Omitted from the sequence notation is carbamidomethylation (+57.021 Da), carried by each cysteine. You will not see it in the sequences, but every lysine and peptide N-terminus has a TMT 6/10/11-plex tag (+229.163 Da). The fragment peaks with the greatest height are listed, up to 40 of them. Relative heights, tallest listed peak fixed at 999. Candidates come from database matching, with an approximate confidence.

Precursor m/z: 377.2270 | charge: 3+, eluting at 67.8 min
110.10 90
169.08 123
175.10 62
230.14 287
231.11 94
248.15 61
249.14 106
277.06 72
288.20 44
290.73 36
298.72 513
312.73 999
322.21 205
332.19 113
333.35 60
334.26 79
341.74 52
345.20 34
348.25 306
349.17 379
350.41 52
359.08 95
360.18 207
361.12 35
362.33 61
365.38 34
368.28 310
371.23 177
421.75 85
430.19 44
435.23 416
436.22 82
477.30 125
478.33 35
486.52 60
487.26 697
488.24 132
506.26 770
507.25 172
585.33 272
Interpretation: SLGHAFIR (confidence 99%)
Precursor mass error: -1.3 ppm; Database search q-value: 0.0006; Protein's organism: Mus musculus; Measured neutral mass: 1128.659 Da; Order taken from the database: S1-L2
Explained peaks:
312.73  b4++
506.26  y4+
487.26  b3+
435.23  y3+
348.25  b5++
322.21  y5++
371.23  parent-H2O+++
507.25  y4+ 13C
488.24  b3+ 13C
110.10  imm H
421.75  b6++
436.22  y3+ 13C
175.10  y1+
430.19  b2+
288.20  y2+

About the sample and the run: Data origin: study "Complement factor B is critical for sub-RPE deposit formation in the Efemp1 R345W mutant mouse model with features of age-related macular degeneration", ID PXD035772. The origin of the sample is Mus musculus. The digesting enzyme was trypsin. Spectra were acquired by CID fragmentation; the instrument was Orbitrap Fusion Lumos. MS2 resolution: low (0.5 m/z tolerance).